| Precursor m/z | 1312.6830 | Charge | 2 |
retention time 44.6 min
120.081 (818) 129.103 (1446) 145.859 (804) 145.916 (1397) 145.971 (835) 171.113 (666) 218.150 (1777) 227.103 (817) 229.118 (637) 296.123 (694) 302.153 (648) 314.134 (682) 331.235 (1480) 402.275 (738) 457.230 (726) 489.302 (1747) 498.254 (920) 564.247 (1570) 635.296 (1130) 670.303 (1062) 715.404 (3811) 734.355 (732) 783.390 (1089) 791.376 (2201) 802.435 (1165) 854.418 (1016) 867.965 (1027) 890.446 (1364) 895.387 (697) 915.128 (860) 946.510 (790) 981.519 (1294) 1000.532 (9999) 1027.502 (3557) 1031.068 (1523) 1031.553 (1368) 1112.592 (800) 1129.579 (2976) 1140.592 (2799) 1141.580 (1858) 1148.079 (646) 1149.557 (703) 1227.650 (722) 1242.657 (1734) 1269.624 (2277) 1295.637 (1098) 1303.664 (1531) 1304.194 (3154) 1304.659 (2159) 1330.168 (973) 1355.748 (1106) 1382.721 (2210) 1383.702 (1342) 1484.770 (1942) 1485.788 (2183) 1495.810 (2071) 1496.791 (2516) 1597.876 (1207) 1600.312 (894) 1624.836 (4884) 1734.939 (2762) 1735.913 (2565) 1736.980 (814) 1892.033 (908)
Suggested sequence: VAMFDVAGVHIELLEPTSPESAIAK (99%)
Modified residues: none; Formula: C118H190N28O37S; Calculated mass: 2623.3567 Da; Error: -2.0 ppm; From protein: Methylmalonyl-CoA epimerase (Amuc_0200, B2UM95); Protein positions: 43-67; Protein's organism: Akkermansia muciniphila; Order not shown by the fragments: V1-A2, F4-D5, P16-T17, P19-E20, A24-K25
What each peak is: y2 = 218.15; y3 = 331.24; y4 = 402.28; y5 = 489.30; y7 = 715.40; y8 = 802.44; y10 = 1000.53; y11 = 1129.58; y12 = 1242.66; y13 = 1355.75; y14 = 1484.77; y15 = 1597.88; y16 = 1734.94; y16²⁺ = 867.97; y19²⁺ = 981.52; y20²⁺ = 1031.07; y23²⁺ = 1227.65; b2 = 171.11; b3 = 302.15; b5 = 564.25; b7 = 734.36; b8 = 791.38; b9 = 890.45; b10 = 1027.50; b11 = 1140.59; b12 = 1269.62; b13 = 1382.72; b14 = 1495.81; b15 = 1624.84; y1-H2O = 129.10; a11 = 1112.59; p-H2O²⁺ = 1303.66; p-NH3²⁺ = 1304.19; int. EP = 227.10; int. SPE-H2O = 296.12; int. SPE = 314.13; int. PESAI = 498.25; imm F = 120.08

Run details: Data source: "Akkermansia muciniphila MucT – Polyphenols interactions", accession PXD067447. The biological material was derived from Akkermansia muciniphila ATCC BAA-835. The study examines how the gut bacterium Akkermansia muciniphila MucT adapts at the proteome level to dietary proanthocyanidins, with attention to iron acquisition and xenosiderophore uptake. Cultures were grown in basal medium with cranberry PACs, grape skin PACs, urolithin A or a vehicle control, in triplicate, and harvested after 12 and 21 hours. The sample: strain: MucT (ATCC BAA-835); material: cells; medium: basal medium; treatment: vehicle control; time: 12 h. The digesting enzyme was trypsin. Peptides were fragmented with HCD and the spectra were recorded on Orbitrap Exploris 480.